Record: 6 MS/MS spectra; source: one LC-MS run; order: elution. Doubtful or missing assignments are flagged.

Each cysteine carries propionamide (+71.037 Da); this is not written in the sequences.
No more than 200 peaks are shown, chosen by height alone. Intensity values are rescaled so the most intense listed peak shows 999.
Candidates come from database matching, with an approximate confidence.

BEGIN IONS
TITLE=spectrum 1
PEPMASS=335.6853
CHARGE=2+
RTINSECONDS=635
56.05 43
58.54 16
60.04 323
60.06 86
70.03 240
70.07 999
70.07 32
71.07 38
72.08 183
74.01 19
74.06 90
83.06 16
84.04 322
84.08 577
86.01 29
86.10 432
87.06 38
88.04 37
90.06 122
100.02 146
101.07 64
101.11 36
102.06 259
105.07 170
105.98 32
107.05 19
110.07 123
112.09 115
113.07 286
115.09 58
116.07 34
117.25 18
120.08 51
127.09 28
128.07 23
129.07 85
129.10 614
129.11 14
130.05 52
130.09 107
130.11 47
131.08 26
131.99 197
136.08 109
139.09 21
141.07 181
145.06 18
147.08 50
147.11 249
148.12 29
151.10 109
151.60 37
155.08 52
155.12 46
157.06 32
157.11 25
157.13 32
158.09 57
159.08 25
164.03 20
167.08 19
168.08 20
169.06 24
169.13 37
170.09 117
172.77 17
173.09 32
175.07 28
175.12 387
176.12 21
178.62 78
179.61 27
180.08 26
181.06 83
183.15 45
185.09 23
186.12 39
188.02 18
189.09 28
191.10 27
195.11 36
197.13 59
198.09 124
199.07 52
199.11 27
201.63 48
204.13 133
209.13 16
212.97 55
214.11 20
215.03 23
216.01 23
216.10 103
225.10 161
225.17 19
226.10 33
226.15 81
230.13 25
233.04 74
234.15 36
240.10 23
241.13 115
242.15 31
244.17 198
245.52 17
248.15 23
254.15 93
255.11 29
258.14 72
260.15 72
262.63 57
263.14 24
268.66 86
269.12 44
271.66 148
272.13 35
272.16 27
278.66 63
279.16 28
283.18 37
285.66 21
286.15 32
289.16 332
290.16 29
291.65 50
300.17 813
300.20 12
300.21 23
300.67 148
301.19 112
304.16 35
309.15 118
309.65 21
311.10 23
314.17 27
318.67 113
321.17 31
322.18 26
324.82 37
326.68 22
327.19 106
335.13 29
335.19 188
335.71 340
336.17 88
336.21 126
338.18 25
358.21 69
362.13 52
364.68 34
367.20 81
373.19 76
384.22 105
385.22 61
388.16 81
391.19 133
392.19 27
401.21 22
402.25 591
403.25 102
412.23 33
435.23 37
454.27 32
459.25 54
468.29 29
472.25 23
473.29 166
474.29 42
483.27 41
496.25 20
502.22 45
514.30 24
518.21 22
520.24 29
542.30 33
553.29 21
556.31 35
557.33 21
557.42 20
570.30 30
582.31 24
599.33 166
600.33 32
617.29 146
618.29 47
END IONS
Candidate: AGS[Dehydrated]ALNR
Confidence: 90%
Alternatives: none found
Fragment ions:
300.17 → y(6)++
402.25 → y(3)+
86.10 → imm. L/I
175.12 → y(1)+
289.16 → y(2)+
473.29 → y(4)+
599.33 → y(6)+
300.67 → y(6)++ isotope
271.66 → y(5)++
198.09 → b(3)+
170.09 → a(3)+
112.09 → imm. R-NH3
241.13 → a(4)+
403.25 → y(3)+ isotope
254.15 → S[Dehydrated]AL internal
129.07 → b(2)+
101.07 → a(2)+
385.22 → y(3)-NH3+
158.09 → y(1)-NH3+
291.65 → y(6)-NH3++
269.12 → b(4)+
474.29 → y(4)+ isotope
87.06 → imm. N
272.13 → y(2)-NH3+
542.30 → y(5)+
600.33 → y(6)+ isotope
290.16 → y(2)+ isotope
272.16 → y(5)++ isotope
180.08 → b(3)-H2O+
157.11 → y(1)-H2O+
263.14 → y(5)-NH3++
326.68 → prec-H2O++
176.12 → y(1)+ isotope
496.25 → b(6)+
129.11 → imm. R

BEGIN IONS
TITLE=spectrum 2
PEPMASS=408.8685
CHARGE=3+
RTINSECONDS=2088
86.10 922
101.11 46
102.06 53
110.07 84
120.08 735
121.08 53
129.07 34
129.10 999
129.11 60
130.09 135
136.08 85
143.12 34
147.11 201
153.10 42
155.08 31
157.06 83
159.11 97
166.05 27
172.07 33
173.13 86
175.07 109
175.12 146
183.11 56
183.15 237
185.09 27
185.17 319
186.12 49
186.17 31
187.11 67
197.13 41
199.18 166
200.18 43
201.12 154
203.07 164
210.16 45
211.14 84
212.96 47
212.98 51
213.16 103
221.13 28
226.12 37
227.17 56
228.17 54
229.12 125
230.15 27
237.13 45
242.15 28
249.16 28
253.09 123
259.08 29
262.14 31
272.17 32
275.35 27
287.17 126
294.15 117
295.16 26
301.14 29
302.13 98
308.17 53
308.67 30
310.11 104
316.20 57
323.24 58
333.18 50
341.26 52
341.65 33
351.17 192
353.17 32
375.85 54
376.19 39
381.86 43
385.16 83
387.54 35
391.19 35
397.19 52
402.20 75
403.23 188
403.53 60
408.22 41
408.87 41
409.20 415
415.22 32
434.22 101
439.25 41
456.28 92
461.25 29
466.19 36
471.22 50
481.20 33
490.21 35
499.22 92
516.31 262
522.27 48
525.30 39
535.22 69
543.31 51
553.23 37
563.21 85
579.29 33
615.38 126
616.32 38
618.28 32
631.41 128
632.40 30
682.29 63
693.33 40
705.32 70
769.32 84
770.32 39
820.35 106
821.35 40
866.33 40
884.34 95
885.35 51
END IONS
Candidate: KVLDSFSN[Ammonia-loss]GM[Oxidation]K
Confidence: 70%
Alternatives: another sequence or form [30%]
Fragment ions:
129.10 → y(1)-H2O+
86.10 → imm. L/I
120.08 → imm. F
147.11 → y(1)+
351.17 → y(3)+
130.09 → y(1)-NH3+
287.17 → y(3)-CH4SO+
294.15 → y(2)+
820.35 → y(8)-CH4SO+
884.34 → y(8)+
456.28 → b(4)+
499.22 → y(9)++
769.32 → y(7)+
211.14 → b(2)-NH3+
385.16 → y(7)++
705.32 → y(7)-CH4SO+
535.22 → y(5)+
682.29 → y(6)+
323.24 → b(3)-H2O+
228.17 → b(2)+
121.08 → imm. F isotope
341.26 → b(3)+
543.31 → b(5)+
471.22 → y(5)-CH4SO+
101.11 → a(1)+
210.16 → b(2)-H2O+
200.18 → a(2)+
408.87 → prec+++
439.25 → b(4)-NH3+
866.33 → y(8)-H2O+
821.35 → y(8)-CH4SO+ isotope
525.30 → b(5)-H2O+
770.32 → y(7)+ isotope
490.21 → y(9)-H2O++
387.54 → prec-CH4SO+++
341.65 → y(6)++
353.17 → y(7)-CH4SO++
415.22 → VLDS internal
618.28 → y(6)-CH4SO+
230.15 → y(2)-CH4SO+

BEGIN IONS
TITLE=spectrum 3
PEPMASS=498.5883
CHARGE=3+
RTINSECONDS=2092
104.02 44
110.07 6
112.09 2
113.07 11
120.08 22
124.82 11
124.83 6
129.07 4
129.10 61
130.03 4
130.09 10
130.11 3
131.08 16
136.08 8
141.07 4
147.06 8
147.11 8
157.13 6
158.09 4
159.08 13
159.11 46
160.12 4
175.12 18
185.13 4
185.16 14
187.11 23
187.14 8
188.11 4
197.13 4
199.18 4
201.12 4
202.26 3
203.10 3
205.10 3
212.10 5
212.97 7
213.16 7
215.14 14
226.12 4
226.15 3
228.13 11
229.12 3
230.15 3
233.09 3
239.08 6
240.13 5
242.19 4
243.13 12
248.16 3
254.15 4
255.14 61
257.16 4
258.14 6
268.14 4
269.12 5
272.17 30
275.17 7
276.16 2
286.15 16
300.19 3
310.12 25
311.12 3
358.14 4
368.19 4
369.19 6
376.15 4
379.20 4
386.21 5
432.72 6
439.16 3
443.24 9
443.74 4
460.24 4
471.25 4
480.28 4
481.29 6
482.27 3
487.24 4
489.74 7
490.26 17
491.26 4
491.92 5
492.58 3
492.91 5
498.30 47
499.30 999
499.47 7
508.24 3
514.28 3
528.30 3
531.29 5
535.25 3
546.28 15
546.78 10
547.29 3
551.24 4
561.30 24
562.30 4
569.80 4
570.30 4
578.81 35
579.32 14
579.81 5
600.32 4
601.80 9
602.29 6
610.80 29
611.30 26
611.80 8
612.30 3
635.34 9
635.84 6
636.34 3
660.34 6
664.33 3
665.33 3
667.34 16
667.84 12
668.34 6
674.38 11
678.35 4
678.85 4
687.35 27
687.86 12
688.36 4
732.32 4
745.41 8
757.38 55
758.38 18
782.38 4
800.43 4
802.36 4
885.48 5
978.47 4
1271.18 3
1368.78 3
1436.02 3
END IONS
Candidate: GTIEINPRDTM[Oxidation]TK at M+2
Confidence: 80%
Alternatives: GTIEINP[Oxidation]RDTMTK at M+2 [5%]
The doubt is over which residue is modified.
Fragment ions under the best match:
129.10 → y(1)-H2O+
610.80 → y(10)++
611.30 → y(10)++ isotope
131.08 → a(2)+
667.34 → y(11)++
546.28 → y(9)++
159.08 → b(2)+
667.84 → y(11)++ isotope
546.78 → y(9)++ isotope
130.09 → y(1)-NH3+
635.34 → y(11)-CH4SO++
601.80 → y(10)-H2O++
147.11 → y(1)+
611.80 → y(10)++ 2nd isotope
489.74 → y(8)++
635.84 → y(11)-CH4SO++ isotope
432.72 → y(7)++
668.34 → y(11)++ 2nd isotope
800.43 → y(7)-CH4SO+
254.15 → b(3)-H2O+
141.07 → b(2)-H2O+
978.47 → y(8)+
612.30 → y(10)++ 3rd isotope
230.15 → y(2)-H2O+
636.34 → y(11)-CH4SO++ 2nd isotope
547.29 → y(9)++ 2nd isotope
248.16 → y(2)+
130.11 → y(1)-H2O+ isotope
112.09 → imm. R-NH3

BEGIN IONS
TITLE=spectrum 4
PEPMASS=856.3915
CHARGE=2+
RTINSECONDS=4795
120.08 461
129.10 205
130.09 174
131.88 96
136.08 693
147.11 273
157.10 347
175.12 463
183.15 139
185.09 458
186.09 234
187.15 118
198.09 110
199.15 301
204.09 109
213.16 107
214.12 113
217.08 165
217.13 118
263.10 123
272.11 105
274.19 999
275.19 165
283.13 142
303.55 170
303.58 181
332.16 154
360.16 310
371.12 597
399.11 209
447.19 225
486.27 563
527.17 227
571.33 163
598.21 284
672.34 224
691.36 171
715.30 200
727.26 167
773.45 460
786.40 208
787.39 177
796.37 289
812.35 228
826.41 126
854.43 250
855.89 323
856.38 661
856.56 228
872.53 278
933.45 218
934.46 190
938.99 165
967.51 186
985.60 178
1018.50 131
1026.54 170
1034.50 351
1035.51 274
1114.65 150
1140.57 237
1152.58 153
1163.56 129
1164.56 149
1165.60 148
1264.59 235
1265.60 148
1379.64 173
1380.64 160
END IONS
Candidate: SPFDTETFNWPDVR at M+1
Confidence: 99%
Alternatives: none found
Fragment ions:
274.19 → y(2)+
486.27 → y(4)+
175.12 → y(1)+
120.08 → imm. F
185.09 → b(2)+
1034.50 → y(8)+
157.10 → a(2)+
360.16 → PFD internal
1035.51 → y(8)+ isotope
1264.59 → y(10)+
447.19 → b(4)+
672.34 → y(5)+
933.45 → y(7)+
786.40 → y(6)+
934.46 → y(7)+ isotope
1379.64 → y(11)+
275.19 → y(2)+ isotope
1380.64 → y(11)+ isotope
332.16 → b(3)+
1164.56 → y(9)+ isotope
1265.60 → y(10)+ isotope
1163.56 → y(9)+

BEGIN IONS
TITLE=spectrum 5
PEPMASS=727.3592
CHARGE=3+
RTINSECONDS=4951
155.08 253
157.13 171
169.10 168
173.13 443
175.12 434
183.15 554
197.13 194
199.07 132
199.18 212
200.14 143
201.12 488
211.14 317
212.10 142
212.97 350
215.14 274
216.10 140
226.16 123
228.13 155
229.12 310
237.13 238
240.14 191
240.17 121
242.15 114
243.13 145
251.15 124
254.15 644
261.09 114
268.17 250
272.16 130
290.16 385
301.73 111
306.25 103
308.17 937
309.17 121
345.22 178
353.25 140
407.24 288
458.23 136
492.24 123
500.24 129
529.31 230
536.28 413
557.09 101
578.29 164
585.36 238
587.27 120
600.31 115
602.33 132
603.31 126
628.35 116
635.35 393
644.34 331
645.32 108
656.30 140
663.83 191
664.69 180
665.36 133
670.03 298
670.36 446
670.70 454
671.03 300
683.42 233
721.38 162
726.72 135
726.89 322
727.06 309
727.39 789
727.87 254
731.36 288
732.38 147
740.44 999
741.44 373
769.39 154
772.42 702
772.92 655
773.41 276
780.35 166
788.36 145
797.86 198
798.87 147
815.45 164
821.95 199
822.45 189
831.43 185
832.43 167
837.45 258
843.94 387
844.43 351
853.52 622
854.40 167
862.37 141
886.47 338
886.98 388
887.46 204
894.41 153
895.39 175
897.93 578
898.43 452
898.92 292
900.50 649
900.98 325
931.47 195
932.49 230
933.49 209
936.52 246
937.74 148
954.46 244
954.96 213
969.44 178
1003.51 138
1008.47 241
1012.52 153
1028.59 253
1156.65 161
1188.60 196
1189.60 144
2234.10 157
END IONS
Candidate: GTLLSLSEQELLDCDKTDK at M+1
Confidence: 85%
Alternatives: another sequence or form [15%]
Fragment ions:
254.15 → b(3)-H2O+
897.93 → y(15)++
898.43 → y(15)++ isotope
898.92 → y(15)++ 2nd isotope
954.46 → y(16)++
1008.47 → y(8)+
585.36 → b(6)+
954.96 → y(16)++ isotope
797.86 → y(13)++
895.39 → y(7)+
854.40 → y(14)++
780.35 → y(6)+
272.16 → b(3)+

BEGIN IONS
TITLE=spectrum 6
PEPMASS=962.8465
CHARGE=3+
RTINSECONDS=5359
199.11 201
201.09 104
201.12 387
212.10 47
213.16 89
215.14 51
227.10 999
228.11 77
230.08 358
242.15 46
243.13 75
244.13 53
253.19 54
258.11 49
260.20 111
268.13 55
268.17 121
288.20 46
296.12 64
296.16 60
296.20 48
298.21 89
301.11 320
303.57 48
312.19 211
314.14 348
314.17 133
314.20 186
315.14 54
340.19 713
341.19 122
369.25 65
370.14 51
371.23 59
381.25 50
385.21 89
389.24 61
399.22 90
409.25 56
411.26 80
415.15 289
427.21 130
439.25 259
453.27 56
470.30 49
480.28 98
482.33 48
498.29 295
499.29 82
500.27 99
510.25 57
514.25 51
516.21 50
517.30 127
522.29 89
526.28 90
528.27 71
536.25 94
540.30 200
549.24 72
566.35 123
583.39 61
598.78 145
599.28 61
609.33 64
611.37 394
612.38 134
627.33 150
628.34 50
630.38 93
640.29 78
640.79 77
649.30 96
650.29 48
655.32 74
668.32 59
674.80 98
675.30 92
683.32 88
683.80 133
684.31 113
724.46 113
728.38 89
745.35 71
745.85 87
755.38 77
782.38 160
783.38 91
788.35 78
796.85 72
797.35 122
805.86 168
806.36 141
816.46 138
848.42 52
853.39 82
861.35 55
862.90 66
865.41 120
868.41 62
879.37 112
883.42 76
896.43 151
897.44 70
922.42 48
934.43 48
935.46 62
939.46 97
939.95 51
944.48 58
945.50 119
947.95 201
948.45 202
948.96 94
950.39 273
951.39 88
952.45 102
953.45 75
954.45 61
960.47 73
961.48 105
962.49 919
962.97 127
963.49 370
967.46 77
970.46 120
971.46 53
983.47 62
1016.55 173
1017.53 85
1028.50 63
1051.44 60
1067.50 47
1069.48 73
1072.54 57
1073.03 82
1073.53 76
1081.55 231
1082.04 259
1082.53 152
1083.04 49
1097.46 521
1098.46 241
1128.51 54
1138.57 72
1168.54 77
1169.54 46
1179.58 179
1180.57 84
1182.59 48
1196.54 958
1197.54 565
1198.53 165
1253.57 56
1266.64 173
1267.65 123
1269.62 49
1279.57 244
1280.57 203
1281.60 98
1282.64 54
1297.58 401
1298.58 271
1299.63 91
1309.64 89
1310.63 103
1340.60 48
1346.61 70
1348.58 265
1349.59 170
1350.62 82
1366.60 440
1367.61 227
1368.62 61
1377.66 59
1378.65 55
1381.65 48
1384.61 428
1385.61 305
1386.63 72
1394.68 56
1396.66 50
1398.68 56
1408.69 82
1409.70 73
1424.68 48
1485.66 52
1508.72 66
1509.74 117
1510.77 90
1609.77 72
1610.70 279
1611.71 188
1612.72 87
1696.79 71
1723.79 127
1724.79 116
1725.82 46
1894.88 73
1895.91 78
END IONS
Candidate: EALLALLPGLPTSTNQSYAEWLQELK at M+1
Confidence: 98%
Alternatives: none found
Fragment ions:
611.37 → b(6)+
498.29 → b(5)+
1081.55 → y(19)++
948.45 → y(16)++ isotope
947.95 → y(16)++
1266.64 → y(10)+
1016.55 → y(8)+
816.46 → y(6)+
612.38 → b(6)+ isotope
314.17 → b(3)+
517.30 → y(4)+
1267.65 → y(10)+ isotope
945.50 → y(7)+
724.46 → b(7)+
260.20 → y(2)+
201.09 → b(2)+
500.27 → y(4)-NH3+
480.28 → b(5)-H2O+
939.46 → y(16)-NH3++
948.96 → y(16)++ 2nd isotope
630.38 → y(5)+
499.29 → b(5)+ isotope
1073.03 → y(19)-NH3++
1073.53 → y(19)-NH3++ isotope
1894.88 → y(16)+
1609.77 → y(13)+
1696.79 → y(14)+
1508.72 → y(12)+
389.24 → y(3)+
296.16 → b(3)-H2O+
1377.66 → y(11)-NH3+
371.23 → y(3)-H2O+
1072.54 → y(19)-H2O++
409.25 → b(4)-H2O+
1394.68 → y(11)+

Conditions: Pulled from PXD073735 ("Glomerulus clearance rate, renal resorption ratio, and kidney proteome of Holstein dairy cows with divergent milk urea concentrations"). Material from Bos taurus was analysed. The proteins had been digested by trypsin. Measurements were performed with Q Exactive HF as the instrument.